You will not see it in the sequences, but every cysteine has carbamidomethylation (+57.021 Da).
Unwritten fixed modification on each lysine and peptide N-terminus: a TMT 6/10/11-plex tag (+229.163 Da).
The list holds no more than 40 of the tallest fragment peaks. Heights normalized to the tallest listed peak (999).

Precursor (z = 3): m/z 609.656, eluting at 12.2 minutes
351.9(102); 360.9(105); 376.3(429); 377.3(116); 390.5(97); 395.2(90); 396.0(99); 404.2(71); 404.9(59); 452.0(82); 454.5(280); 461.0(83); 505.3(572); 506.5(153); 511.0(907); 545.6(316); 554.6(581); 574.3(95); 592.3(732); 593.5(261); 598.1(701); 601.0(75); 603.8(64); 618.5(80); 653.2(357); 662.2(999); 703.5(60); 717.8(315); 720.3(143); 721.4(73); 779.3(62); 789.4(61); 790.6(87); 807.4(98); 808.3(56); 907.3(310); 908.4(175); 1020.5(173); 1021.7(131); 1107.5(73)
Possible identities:
* EQYEQLSQSEK, high, 99%
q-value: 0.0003
Protein's organism: Homo sapiens
Precursor neutral mass: 1825.946 Da
Residues the ladder does not order: E1-E4
Annotated peaks:
351.9(102) ?; 360.9(105) y4²⁺; 376.3(429) y1; 377.3(116) y1 13C; 390.5(97) ?; 395.2(90) y5-H2O²⁺; 396.0(99) ?; 404.2(71) y5²⁺; 404.9(59) ?; 452.0(82) ?; 454.5(280) b5²⁺; 461.0(83) y6²⁺; 505.3(572) y2; 506.5(153) y2 13C; 511.0(907) b6²⁺; 545.6(316) ?; 554.6(581) b7²⁺; 574.3(95) y3-H2O; 592.3(732) y3; 593.5(261) y3 13C; 598.1(701) ?; 601.0(75) ?; 603.8(64) p-H2O³⁺; 618.5(80) b8²⁺; 653.2(357) ?; 662.2(999) b9²⁺; 703.5(60) ?; 717.8(315) ?; 720.3(143) y4; 721.4(73) y4 13C; 779.3(62) b4; 789.4(61) y5-H2O; 790.6(87) ?; 807.4(98) y5; 808.3(56) y5 13C; 907.3(310) b5; 908.4(175) b5 13C; 1020.5(173) b6; 1021.7(131) ?; 1107.5(73) b7

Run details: The analysed material came from Homo sapiens. Sample details: material: cells (streptavidin-enriched proximity-labeled proteins); genotype: doxycycline-inducible AT1R-APEX overexpression; extract: biotin-streptavidin enrichment; method: TMT multiplexed labeling, Orbitrap. The digesting enzyme was trypsin. The method of fragmentation was CID. Fragments were measured at unit resolution, so match them within 0.5 m/z.